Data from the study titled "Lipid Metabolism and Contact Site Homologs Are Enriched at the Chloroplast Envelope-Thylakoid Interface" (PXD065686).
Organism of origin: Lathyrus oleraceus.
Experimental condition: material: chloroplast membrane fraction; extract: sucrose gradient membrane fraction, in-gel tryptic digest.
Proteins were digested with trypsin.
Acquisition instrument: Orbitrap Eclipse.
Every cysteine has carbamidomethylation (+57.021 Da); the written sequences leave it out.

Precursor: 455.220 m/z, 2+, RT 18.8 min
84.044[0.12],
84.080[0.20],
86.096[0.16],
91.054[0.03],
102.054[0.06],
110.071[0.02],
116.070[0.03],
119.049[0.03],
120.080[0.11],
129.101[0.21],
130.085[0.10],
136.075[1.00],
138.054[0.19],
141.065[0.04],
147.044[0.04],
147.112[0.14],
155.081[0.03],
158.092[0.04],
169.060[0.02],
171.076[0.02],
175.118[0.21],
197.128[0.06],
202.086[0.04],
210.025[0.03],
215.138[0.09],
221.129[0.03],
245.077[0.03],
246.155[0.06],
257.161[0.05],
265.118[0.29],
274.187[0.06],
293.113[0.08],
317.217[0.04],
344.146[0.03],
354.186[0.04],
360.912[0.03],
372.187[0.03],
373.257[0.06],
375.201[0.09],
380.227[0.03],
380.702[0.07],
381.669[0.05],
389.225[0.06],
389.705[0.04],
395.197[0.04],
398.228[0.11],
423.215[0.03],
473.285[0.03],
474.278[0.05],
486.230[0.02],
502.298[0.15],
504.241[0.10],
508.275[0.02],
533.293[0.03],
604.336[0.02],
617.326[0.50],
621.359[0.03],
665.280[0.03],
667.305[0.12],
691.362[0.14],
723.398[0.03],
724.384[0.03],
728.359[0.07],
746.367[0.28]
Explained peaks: [(175.118, "y1 +R"), (274.187, "y2 +V"), (373.257, "y3 +V"), (502.298, "y4 +E"), (617.326, "y5 +D"), (746.367, "y6 +E"), (293.113, "b2 +YE"), (158.092, "y1-NH3"), (257.161, "y2-NH3"), (728.359, "y6-H2O"), (265.118, "a2"), (245.077, "internal ED"), (344.146, "internal DEV"), (84.044, "imm. E-H2O"), (102.054, "imm. E"), (136.075, "imm. Y")]
Proposed peptide: YEDEVVR
ID confidence: 99%
Modified residues: none
Molecular formula: C39H60N10O15
Monoisotopic mass: 908.4240 Da
Explained intensity: 50%
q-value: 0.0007
Protein: Large ribosomal subunit protein uL6c (KIW84_012907, A0A9D5GXB0)
Position in protein: 231-237
Species: Pisum sativum
Observed mass: 908.425 Da